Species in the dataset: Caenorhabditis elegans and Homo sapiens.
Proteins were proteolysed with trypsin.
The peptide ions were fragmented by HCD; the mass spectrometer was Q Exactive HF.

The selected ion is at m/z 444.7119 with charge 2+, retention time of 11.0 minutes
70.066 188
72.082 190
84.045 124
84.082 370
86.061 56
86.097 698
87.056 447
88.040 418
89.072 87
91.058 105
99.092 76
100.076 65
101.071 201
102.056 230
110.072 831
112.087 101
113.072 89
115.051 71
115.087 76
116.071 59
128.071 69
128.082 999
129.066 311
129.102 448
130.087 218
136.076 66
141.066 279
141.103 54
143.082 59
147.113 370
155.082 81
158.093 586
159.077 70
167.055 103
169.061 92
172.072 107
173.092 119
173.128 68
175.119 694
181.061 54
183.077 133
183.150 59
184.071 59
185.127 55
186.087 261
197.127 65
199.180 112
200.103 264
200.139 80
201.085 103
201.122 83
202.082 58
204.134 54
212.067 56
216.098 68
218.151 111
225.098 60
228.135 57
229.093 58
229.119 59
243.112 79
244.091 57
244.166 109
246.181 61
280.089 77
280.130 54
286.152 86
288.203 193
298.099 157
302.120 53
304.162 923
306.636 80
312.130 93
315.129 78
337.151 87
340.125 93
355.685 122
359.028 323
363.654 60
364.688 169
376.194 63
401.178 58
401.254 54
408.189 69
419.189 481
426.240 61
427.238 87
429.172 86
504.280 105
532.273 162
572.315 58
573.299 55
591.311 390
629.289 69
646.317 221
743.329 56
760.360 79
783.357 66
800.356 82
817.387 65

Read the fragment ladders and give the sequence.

The precursor appears at m/z 444.7119 with charge 2+; its neutral mass is 887.409 Da.

The y series is read from the C-terminus and starts from water plus a proton (19.018):
y1 175.119: +156.101 = R
y2 304.162: +129.043 = E
y3 419.189: +115.027 = D
y4 532.273: +113.084 = L/I
y5 646.317: +114.044 = N
y6 760.360: +114.043 = N
y7 817.387: +57.027 = G
Interval from the last y ion to the full peptide (MH+): 71.03 = A

b series, N-terminal residue first, counted from a proton (1.007):
b(n) 129.066: +128.059 = a gap that fits Q, or A + G (order open)
b(n) 243.112: +114.046 = N

Calculated mass 887.410 Da; matched peptide AGNNIDER. Caveat: nothing in these steps tells L from I.

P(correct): 0.99
Fragment annotation: 84.045 is immonium E-H2O, 86.097 is immonium L/I, 87.056 is immonium N, 88.040 is immonium D, 101.071 is a2, 102.056 is immonium E, 112.087 is immonium R-NH3, 129.066 is b2, 158.093 is y1-NH3, 175.119 is y1, 225.098 is b3-H2O, 243.112 is b3, 286.152 is y2-H2O, 304.162 is y2, 340.125 is b4-NH3, 401.178 is y3-H2O, 419.189 is y3, 532.273 is y4, 629.289 is y5-NH3, 646.317 is y5, 743.329 is y6-NH3, 760.360 is y6, 800.356 is y7-NH3, 817.387 is y7